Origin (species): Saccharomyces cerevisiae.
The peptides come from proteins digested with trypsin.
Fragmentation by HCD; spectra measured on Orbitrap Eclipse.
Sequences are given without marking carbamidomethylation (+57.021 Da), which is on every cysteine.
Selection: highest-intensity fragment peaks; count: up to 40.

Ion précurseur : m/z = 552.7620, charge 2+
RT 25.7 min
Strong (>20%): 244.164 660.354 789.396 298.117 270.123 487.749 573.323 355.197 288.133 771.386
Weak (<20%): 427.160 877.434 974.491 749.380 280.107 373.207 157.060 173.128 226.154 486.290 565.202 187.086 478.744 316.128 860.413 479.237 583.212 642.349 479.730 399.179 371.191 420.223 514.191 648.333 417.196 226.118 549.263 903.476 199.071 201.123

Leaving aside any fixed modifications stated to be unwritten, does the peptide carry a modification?
Modifications to report: none.

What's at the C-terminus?
That is lysine (K).

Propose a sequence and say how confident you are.
1. EWESSIEPK	very strong

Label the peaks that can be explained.
173.128 internal SI-CO | 201.123 internal SI | 226.154 y2-H2O | 244.164 y2 | 288.133 a2 | 298.117 b2-H2O | 316.128 b2 | 355.197 y3-H2O | 373.207 y3 | 417.196 internal ESSI | 427.160 b3-H2O | 479.237 y8-H2O^2 | 479.730 y8-NH3^2 | 486.290 y4 | 514.191 b4-H2O | 573.323 y5 | 642.349 y6-H2O | 660.354 y6 | 771.386 y7-H2O | 789.396 y7

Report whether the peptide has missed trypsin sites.
Zero missed sites.

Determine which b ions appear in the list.
b2.

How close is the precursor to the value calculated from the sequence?
Theoretical m/z 552.7640; mass error -3.7 ppm.